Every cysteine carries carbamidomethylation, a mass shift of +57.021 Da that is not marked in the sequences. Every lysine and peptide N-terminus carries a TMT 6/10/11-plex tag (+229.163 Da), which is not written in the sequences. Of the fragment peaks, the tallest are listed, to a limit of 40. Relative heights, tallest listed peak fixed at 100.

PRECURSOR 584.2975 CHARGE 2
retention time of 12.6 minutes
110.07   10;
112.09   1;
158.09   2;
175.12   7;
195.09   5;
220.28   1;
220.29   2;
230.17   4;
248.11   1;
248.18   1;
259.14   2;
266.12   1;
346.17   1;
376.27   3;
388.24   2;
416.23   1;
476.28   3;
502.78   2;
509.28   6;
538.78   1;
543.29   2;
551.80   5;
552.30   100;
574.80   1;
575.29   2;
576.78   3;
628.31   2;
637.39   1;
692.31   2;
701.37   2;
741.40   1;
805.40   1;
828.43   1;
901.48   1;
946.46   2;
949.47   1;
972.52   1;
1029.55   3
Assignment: GEM[+15.9949]ELSTR
Estimated confidence: 0.90
PTMs: oxidation on M3; Theoretical neutral mass: 1166.5804 Da; Precursor error: +0.0 ppm; Explained intensity: 69%; Bonds covered: 4 of 7; Source protein: Outer membrane protein assembly factor BamA (bamA, A0A6P1ZCM2); Position in protein: 335-342; Residues the ladder does not order: G1-E2, M3-E4, S6-T7
Marked peaks:
552.30  p-CH4SO++
175.12  y1
230.17  intact tag
476.28  y4
575.29  p-H2O++
628.31  b4-CH4SO
259.14  y2-NH3
158.09  y1-NH3
388.24  a2
692.31  b4
416.23  b2
741.40  b5-CH4SO
805.40  b5
828.43  b6-CH4SO
346.17  y3-NH3
112.09  R-NH3 immonium

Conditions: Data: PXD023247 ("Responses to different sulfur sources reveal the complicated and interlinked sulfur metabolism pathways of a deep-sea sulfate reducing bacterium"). The biological material was derived from Oceanidesulfovibrio marinus. Experimental condition: run type: fraction series; strain: CS1; material: cells. The proteins underwent trypsin digestion. For these measurements the instrument was Q Exactive Plus and fragmentation was done by HCD.